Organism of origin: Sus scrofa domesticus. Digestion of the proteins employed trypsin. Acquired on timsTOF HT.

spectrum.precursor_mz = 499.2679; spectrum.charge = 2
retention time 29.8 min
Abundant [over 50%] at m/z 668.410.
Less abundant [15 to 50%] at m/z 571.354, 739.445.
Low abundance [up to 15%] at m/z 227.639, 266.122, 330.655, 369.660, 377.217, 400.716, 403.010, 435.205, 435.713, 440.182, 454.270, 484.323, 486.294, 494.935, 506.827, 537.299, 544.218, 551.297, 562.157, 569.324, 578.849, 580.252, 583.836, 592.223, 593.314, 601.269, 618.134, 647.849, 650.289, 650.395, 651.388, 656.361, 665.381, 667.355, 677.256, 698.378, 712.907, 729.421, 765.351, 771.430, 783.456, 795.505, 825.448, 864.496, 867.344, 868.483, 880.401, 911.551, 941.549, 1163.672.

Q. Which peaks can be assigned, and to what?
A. y6 668.410 | y7 739.445 | y5 571.354 | y4 484.323 | y8 868.483 | y6-H2O 650.395

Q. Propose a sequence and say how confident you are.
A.
* EEAPSLRPV - 0.99

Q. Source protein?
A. Fibrinogen beta chain (A0A8D0Z5X4), residues 58 to 66 (not unique: other genes encoding it, 8).

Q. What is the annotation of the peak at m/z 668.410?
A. Peak at m/z 668.410, assigned y6: the last 6 residues (PSLRPV), charge 1+.

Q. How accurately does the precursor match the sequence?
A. Referenced to the computed m/z of 499.2693, the error is -2.8 ppm.

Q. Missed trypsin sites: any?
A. Missed sites: 0.